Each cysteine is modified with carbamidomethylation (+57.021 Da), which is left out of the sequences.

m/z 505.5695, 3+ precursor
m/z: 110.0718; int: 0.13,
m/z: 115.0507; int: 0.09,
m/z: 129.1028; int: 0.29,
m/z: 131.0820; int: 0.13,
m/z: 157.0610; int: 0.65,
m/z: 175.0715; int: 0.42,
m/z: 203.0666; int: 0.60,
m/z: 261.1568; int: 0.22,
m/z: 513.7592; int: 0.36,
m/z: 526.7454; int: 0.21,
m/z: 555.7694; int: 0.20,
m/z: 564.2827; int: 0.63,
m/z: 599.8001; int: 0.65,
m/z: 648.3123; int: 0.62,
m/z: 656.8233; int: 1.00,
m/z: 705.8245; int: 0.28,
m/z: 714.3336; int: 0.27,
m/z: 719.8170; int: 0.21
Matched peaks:
261.1568 y2 +NK
131.0820 y2++
513.7592 y9++
564.2827 y10++ +T
599.8001 y11++ +A
656.8233 y12++ +N
714.3336 y13++ +D
203.0666 b2 +SD
129.1028 y1-H2O
555.7694 y10-NH3++
648.3123 y12-NH3++
705.8245 y13-NH3++
175.0715 a2
110.0718 imm(H)
Best candidate: SDNATTRAEGNHNK
Probability correct: 0.90
Modified residues: none
Monoisotopic mass: 1513.6869 Da
Matched intensity: 83%
Bond coverage: 6 of 13
Protein's organism: Pseudomonas putida

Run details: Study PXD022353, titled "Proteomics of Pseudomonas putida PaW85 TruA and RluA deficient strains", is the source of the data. The material is from Pseudomonas putida KT2440. Sample details: strain: PaW85 (KT2440 isogenic); material: whole cells; genotype: truA deletion; medium: M9 glucose + casamino acids; time: mid-log phase. The protease used was trypsin. MS/MS acquired on LTQ Orbitrap XL.